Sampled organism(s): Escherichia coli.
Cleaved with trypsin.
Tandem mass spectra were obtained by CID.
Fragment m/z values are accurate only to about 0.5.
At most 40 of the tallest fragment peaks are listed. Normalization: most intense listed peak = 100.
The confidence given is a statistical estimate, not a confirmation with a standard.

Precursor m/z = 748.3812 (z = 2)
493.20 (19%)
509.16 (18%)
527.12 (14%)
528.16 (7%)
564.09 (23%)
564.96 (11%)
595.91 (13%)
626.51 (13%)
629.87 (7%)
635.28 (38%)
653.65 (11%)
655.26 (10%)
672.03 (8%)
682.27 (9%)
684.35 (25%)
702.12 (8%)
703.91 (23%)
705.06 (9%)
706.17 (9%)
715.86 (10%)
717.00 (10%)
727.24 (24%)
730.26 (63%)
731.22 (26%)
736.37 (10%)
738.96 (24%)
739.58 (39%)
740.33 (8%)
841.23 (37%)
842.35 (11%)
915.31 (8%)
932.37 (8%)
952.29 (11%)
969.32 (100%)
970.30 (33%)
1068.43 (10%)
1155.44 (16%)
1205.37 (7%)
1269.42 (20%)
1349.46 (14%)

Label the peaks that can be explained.
y4 493.20, y5 564.09, y6 727.24, y7 841.23, y8 969.32, y9 1068.43, y10 1155.44, y11 1269.42, y11^2 635.28, b5 527.12, b6 655.26, b8 932.37, b10 1205.37, b12 1349.46, y8-17 952.29, b5-18 509.16, b8-17 915.31, prec-18^2 739.58, prec-17^2 740.33, y5 iso1 564.96, y7 iso1 842.35, y8 iso1 970.30

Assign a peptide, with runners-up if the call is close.
1) LINSVQNYAW[Oxidation]GSK | 0.90

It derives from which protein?
Mannose-6-phosphate isomerase (manA, P00946), residues 4 to 16.

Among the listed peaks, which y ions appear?
y4, y5, y6, y7, y8, y9, y10 and y11.